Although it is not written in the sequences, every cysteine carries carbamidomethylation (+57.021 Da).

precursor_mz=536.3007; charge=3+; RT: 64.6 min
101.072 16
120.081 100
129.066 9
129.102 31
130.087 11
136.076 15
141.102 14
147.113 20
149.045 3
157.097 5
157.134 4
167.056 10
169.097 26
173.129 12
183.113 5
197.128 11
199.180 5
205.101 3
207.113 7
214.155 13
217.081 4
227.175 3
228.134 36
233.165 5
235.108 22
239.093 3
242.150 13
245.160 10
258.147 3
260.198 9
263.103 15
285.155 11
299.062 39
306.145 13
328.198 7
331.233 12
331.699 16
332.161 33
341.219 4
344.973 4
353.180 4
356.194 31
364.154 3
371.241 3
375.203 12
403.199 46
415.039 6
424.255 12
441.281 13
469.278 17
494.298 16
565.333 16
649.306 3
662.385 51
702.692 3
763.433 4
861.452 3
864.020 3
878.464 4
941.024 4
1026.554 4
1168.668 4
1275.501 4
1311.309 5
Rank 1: AGVQIIFDTPAYAIK (very strong, 99%)
Formula: C76H119N17O21 | Precursor mass error: +2.3 ppm | Explained intensity: 78% | Bond coverage: 12 of 14 | Precursor neutral mass: 1605.880 Da | Order taken from the database: A1-G2, I6-F7
Ion assignments: 147.113 = y1, 260.198 = y2, 331.233 = y3, 494.298 = y4, 565.333 = y5, 662.385 = y6, 331.699 = y6^2, 763.433 = y7, 878.464 = y8, 129.066 = b2, 228.134 = b3, 356.194 = b4, 469.278 = b5, 129.102 = y1-18, 130.087 = y1-17, 101.072 = a2, 328.198 = a4, 441.281 = a5, 141.102 = internal-PA-28, 157.097 = internal-GV, 169.097 = internal-PA, 199.180 = internal-II-28, 207.113 = internal-AY-28, 214.155 = internal-QI-28, 217.081 = internal-DT, 227.175 = internal-II, 235.108 = internal-AY, 242.150 = internal-QI, 263.103 = internal-FD, 285.155 = internal-GVQ, 306.145 = internal-AYA, 332.161 = internal-PAY, 341.219 = internal-VQI, 403.199 = internal-PAYA, 120.081 = immonium F, 136.076 = immonium Y

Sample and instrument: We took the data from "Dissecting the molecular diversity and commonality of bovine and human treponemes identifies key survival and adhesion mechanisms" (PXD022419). Experimental condition: material: cell pellet. enzyme=trypsin. Which instrument? Q Exactive.